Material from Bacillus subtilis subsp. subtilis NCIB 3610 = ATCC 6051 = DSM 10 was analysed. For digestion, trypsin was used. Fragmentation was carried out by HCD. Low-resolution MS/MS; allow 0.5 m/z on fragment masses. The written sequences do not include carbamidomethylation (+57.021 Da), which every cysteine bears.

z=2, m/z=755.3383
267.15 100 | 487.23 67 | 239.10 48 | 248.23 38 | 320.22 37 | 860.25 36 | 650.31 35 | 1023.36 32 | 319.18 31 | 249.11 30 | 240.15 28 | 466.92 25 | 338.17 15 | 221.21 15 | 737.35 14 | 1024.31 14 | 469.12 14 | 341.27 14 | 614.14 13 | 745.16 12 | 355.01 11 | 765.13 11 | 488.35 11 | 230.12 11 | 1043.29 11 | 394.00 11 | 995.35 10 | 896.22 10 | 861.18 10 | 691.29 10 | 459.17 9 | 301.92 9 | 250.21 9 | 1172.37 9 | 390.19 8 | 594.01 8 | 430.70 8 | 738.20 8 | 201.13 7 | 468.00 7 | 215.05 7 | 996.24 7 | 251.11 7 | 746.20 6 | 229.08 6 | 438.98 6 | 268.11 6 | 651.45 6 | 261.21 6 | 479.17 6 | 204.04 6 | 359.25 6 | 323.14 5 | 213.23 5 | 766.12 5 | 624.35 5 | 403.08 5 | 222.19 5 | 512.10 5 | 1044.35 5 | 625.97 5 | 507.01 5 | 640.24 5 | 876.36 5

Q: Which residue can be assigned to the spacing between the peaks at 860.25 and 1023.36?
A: The match is tyrosine (Y): gap 163.11, residue mass 163.06.

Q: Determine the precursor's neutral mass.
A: The value is 1508.662 Da, the product of (m/z − 1.00728) and 2.

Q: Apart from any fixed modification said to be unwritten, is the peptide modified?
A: None to report.

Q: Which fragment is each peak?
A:
248.23 → y2 +TK
319.18 → y3 +A
390.19 → y4 +A
487.23 → y5 +P
650.31 → y6 +Y
765.13 → y7 +D
896.22 → y8 +M
1043.29 → y9 +F
1172.37 → y10 +E
267.15 → b2 +HE
338.17 → b3 +A
466.92 → b4 +E
614.14 → b5 +F
745.16 → b6 +M
860.25 → b7 +D
430.70 → b7++
1023.36 → b8 +Y
230.12 → y2-H2O
469.12 → y5-H2O
320.22 → b3-H2O
239.10 → a2
995.35 → a8
468.00 → b4 isotope
488.35 → y5 isotope
651.45 → y6 isotope
746.20 → b6 isotope
766.12 → y7 isotope
861.18 → b7 isotope
1024.31 → b8 isotope
1044.35 → y9 isotope

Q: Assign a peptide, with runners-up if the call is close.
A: HEAEFMDYPAATK, probability 99%

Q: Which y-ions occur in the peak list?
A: y2, y3, y4, y5, y6, y7, y8, y9 and y10.

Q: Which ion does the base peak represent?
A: The identity of the m/z 267.15 peak is b2: the first 2 residues (HE), charge 1+.

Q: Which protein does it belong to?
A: 3'-5' exoribonuclease YhaM (yhaM, O07521), residues 139 to 151.